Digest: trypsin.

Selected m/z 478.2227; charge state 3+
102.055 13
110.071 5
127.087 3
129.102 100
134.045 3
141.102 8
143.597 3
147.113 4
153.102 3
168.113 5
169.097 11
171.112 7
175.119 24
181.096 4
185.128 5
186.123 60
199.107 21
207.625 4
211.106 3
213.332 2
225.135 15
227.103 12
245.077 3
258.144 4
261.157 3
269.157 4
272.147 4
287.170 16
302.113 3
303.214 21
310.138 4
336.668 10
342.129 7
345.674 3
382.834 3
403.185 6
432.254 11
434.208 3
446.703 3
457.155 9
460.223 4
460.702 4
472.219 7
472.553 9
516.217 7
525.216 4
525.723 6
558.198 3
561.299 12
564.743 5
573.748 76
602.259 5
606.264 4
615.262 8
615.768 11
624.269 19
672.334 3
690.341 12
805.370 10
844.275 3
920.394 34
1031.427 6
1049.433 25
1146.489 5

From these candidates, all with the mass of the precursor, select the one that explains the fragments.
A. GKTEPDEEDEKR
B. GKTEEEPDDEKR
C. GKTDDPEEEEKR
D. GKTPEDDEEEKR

D: GKTPEDDEEEKR.

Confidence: almost certain
Ion assignments: imm. E = 102.055, y2-NH3(2+) = 143.597, b2-H2O = 168.113, b2-NH3 = 169.097, TP-CO internal = 171.112, y1 = 175.119, TP-H2O internal = 181.096, b2 = 186.123, TP internal = 199.107, y3-H2O(2+) = 207.625, PE internal = 227.103, ED internal = 245.077, EK internal = 258.144, b3-H2O = 269.157, y4-H2O(2+) = 272.147, b3 = 287.170, y2 = 303.214, y5-H2O(2+) = 336.668, PED internal = 342.129, y5(2+) = 345.674, y9(3+) = 382.834, y6(2+) = 403.185, y3 = 432.254, PEDD internal = 457.155, y7(2+) = 460.702, p-H2O(3+) = 472.219, p-NH3(3+) = 472.553, y8-H2O(2+) = 516.217, y8(2+) = 525.216, y4 = 561.299, y9-H2O(2+) = 564.743, y9(2+) = 573.748, y10-H2O(2+) = 615.262, y10-H2O(2+) iso1 = 615.768, y10(2+) = 624.269, y5-H2O = 672.334, y5 = 690.341, y6 = 805.370, y7 = 920.394, y8-H2O = 1031.427, y8 = 1049.433, y9 = 1146.489